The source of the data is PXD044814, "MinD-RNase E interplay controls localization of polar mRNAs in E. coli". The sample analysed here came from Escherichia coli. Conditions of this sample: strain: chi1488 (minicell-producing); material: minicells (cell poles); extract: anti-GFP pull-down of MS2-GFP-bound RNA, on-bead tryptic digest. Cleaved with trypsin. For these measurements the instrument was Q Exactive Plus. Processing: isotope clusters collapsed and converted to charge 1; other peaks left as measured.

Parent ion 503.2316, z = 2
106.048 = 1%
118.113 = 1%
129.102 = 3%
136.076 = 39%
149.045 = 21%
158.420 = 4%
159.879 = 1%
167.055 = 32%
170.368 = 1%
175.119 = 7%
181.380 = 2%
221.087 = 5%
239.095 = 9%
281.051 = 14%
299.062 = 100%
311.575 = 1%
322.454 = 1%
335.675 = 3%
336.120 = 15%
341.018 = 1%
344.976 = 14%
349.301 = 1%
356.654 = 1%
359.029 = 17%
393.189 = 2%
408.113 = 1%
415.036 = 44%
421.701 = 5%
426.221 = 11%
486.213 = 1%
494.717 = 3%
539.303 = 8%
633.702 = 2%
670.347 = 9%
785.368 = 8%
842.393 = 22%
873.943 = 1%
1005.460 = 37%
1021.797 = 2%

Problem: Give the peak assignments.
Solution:
Imm-Y: 136.076
y_1: 175.119
y_5^2: 335.675
b_3: 336.120
y_6^2: 393.189
y_7^2: 421.701
y_3: 426.221
parent-NH3^2: 494.717
y_4: 539.303
y_5: 670.347
y_6: 785.368
y_7: 842.393
parent: 1005.460

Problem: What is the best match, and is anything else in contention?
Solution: YGDMINHR
Reliability: 99%
Other possibilities: none found